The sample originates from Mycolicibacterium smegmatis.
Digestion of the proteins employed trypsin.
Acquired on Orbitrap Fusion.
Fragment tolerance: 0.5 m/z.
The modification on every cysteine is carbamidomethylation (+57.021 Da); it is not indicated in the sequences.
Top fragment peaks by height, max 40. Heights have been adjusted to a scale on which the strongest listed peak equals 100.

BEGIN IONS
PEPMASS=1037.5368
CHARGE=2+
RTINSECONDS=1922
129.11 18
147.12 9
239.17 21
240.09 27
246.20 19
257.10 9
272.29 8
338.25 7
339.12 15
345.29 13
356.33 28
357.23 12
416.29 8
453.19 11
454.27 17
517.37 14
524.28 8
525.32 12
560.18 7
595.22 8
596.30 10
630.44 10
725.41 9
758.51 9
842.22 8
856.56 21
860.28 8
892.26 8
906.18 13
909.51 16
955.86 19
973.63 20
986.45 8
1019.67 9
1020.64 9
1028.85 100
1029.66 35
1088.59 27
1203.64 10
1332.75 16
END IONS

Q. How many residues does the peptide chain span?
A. The peptide has 20 residues.

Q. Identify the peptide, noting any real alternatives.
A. QKVDAAEEDGGTDKITAVVK, very high

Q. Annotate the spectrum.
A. 1028.85 p-H2O^2 | 356.33 b3 | 240.09 b2-NH3 | 1088.59 y11 | 239.17 b2-H2O | 856.56 y8-NH3 | 973.63 y19^2 | 246.20 y2 | 129.11 y1-H2O | 454.27 b4-NH3 | 909.51 y18^2 | 1332.75 y13 | 339.12 b3-NH3 | 517.37 y5 | 345.29 y3 | 525.32 b5-NH3 | 453.19 b4-H2O | 596.30 b6-NH3 | 1203.64 y12 | 630.44 y6 | 725.41 b7-NH3 | 147.12 y1 | 758.51 y7 | 257.10 b2 | 595.22 b6-H2O | 524.28 b5-H2O | 986.45 b9 | 860.28 y17^2 | 416.29 y4 | 338.25 b3-H2O

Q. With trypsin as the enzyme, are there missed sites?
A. 2 skipped, after K2 and K14.

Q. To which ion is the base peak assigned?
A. The signal at m/z 1028.85 is annotated p-H2O^2: the whole peptide after loss of water.

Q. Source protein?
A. 2-isopropylmalate synthase (leuA, I7GGA0), residues 495 to 514.

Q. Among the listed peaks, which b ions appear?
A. b2, b3 and b9.